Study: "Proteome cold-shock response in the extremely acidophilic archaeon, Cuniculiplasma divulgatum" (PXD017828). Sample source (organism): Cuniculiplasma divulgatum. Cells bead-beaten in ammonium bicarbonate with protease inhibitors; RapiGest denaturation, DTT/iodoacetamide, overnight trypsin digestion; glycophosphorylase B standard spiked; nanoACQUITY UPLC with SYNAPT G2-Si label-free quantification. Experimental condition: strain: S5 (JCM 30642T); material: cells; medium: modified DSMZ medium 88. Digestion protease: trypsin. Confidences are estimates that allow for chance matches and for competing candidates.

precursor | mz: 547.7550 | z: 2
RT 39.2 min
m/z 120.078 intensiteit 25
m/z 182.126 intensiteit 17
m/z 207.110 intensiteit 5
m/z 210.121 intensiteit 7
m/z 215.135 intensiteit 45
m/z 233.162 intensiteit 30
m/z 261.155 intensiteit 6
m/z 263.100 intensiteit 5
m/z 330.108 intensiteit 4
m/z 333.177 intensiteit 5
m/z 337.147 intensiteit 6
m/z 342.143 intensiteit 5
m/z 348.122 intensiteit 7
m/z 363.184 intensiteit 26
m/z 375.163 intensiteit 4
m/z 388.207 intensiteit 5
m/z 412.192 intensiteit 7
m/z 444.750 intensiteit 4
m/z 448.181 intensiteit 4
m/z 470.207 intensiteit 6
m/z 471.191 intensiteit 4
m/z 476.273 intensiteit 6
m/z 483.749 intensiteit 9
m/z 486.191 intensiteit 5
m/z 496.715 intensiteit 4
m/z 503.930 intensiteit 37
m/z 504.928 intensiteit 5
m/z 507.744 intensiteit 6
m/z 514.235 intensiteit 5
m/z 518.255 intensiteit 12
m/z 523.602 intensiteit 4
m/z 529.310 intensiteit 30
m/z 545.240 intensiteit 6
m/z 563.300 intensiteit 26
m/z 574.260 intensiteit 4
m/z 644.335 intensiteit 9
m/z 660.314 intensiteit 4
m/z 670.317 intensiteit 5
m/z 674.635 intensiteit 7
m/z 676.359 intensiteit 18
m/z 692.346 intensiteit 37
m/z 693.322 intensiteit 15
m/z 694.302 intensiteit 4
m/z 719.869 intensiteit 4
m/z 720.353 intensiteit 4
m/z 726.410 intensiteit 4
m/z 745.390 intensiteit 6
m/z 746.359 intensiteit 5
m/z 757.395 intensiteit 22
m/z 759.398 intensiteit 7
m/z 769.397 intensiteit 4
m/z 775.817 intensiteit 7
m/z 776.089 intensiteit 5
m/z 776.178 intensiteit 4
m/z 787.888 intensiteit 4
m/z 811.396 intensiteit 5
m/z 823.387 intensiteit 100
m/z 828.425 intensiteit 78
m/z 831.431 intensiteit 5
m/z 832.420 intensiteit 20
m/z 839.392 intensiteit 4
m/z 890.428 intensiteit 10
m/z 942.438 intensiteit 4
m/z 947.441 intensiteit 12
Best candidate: FDSTDPVGTR - 90%
Mods: none
Theoretical neutral mass: 1093.5040 Da
Precursor error: -7.8 ppm
Share of listed intensity explained: 10%
Cleavages seen: 5 of 9
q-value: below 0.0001
Measured neutral mass: 1093.495 Da
Order not shown by the fragments: P6-R10
Explained peaks:
m/z 120.078 intensiteit 25 [unknown]
m/z 182.126 intensiteit 17 [unknown]
m/z 207.110 intensiteit 5 [unknown]
m/z 210.121 intensiteit 7 [unknown]
m/z 215.135 intensiteit 45 [unknown]
m/z 233.162 intensiteit 30 [unknown]
m/z 261.155 intensiteit 6 [unknown]
m/z 263.100 intensiteit 5 [b_2]
m/z 330.108 intensiteit 4 [unknown]
m/z 333.177 intensiteit 5 [unknown]
m/z 337.147 intensiteit 6 [unknown]
m/z 342.143 intensiteit 5 [unknown]
m/z 348.122 intensiteit 7 [unknown]
m/z 363.184 intensiteit 26 [unknown]
m/z 375.163 intensiteit 4 [unknown]
m/z 388.207 intensiteit 5 [unknown]
m/z 412.192 intensiteit 7 [unknown]
m/z 444.750 intensiteit 4 [unknown]
m/z 448.181 intensiteit 4 [unknown]
m/z 470.207 intensiteit 6 [unknown]
m/z 471.191 intensiteit 4 [unknown]
m/z 476.273 intensiteit 6 [unknown]
m/z 483.749 intensiteit 9 [unknown]
m/z 486.191 intensiteit 5 [unknown]
m/z 496.715 intensiteit 4 [unknown]
m/z 503.930 intensiteit 37 [unknown]
m/z 504.928 intensiteit 5 [unknown]
m/z 507.744 intensiteit 6 [unknown]
m/z 514.235 intensiteit 5 [unknown]
m/z 518.255 intensiteit 12 [unknown]
m/z 523.602 intensiteit 4 [unknown]
m/z 529.310 intensiteit 30 [y_5]
m/z 545.240 intensiteit 6 [unknown]
m/z 563.300 intensiteit 26 [unknown]
m/z 574.260 intensiteit 4 [unknown]
m/z 644.335 intensiteit 9 [y_6]
m/z 660.314 intensiteit 4 [unknown]
m/z 670.317 intensiteit 5 [unknown]
m/z 674.635 intensiteit 7 [unknown]
m/z 676.359 intensiteit 18 [unknown]
m/z 692.346 intensiteit 37 [unknown]
m/z 693.322 intensiteit 15 [unknown]
m/z 694.302 intensiteit 4 [unknown]
m/z 719.869 intensiteit 4 [unknown]
m/z 720.353 intensiteit 4 [unknown]
m/z 726.410 intensiteit 4 [unknown]
m/z 745.390 intensiteit 6 [y_7]
m/z 746.359 intensiteit 5 [unknown]
m/z 757.395 intensiteit 22 [unknown]
m/z 759.398 intensiteit 7 [unknown]
m/z 769.397 intensiteit 4 [unknown]
m/z 775.817 intensiteit 7 [unknown]
m/z 776.089 intensiteit 5 [unknown]
m/z 776.178 intensiteit 4 [unknown]
m/z 787.888 intensiteit 4 [unknown]
m/z 811.396 intensiteit 5 [unknown]
m/z 823.387 intensiteit 100 [unknown]
m/z 828.425 intensiteit 78 [unknown]
m/z 831.431 intensiteit 5 [unknown]
m/z 832.420 intensiteit 20 [y_8]
m/z 839.392 intensiteit 4 [unknown]
m/z 890.428 intensiteit 10 [unknown]
m/z 942.438 intensiteit 4 [unknown]
m/z 947.441 intensiteit 12 [y_9]